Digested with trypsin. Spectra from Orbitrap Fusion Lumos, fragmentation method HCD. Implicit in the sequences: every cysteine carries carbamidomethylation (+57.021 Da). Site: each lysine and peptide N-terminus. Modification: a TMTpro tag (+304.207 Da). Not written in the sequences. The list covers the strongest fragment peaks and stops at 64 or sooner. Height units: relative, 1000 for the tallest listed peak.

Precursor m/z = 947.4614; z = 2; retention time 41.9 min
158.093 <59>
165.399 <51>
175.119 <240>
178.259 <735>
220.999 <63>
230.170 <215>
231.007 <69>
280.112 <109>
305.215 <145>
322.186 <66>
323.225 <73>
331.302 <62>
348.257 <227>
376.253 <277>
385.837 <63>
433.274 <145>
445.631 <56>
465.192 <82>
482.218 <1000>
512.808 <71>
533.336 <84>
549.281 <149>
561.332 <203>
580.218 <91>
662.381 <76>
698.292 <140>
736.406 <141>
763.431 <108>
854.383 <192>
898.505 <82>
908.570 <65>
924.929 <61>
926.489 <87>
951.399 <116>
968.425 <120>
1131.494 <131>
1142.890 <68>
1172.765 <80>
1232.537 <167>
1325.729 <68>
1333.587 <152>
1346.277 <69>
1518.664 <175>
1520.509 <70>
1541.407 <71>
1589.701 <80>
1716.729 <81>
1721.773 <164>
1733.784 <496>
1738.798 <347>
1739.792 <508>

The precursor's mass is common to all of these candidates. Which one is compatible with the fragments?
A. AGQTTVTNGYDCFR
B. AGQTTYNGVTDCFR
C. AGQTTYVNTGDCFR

Option B: AGQTTYNGVTDCFR.

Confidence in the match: high, 99%
Labelled peaks:
- y1-NH3, 158.09
- y1, 175.12
- whole tag, 305.22
- y2, 322.19
- a1, 348.26
- b1, 376.25
- b2, 433.27
- y3-NH3, 465.19
- y3, 482.22
- a3, 533.34
- b3, 561.33
- y4-NH3, 580.22
- b4, 662.38
- y5, 698.29
- b5, 763.43
- y7, 854.38
- b6, 926.49
- y8-NH3, 951.40
- y8, 968.43
- y9, 1131.49
- y10, 1232.54
- y11, 1333.59
- y13, 1518.66